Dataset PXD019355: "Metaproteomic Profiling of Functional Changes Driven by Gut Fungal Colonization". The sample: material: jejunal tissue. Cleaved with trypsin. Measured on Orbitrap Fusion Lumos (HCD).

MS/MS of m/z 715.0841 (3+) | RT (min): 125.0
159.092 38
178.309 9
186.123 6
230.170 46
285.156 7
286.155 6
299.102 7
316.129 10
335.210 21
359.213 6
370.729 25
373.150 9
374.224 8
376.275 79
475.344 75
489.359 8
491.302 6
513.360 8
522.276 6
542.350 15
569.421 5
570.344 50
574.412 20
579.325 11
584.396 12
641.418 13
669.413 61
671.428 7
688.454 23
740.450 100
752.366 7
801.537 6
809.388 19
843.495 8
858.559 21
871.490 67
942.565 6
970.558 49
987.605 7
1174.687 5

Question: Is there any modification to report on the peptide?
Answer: Yes, a TMT 6/10/11-plex tag on the N-terminus and a TMT 6/10/11-plex tag on K16.

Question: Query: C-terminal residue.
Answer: Lysine, K.

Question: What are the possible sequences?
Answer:
1. [TMT6plex]-SGPVVAMVWEGLNVVK[TMT6plex] [almost certain, 99%]

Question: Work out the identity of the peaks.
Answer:
376.275 → y1
475.344 → y2
574.412 → y3
688.454 → y4
801.537 → y5
858.559 → y6
987.605 → y7
374.224 → b2
570.344 → b4
669.413 → b5
740.450 → b6
871.490 → b7
970.558 → b8
671.428 → y4-NH3
542.350 → a4
641.418 → a5
843.495 → a7
942.565 → a8
285.156 → internal GLN
286.155 → internal VW
316.129 → internal WE
373.150 → internal WEG
159.092 → Imm-W
230.170 → intact tag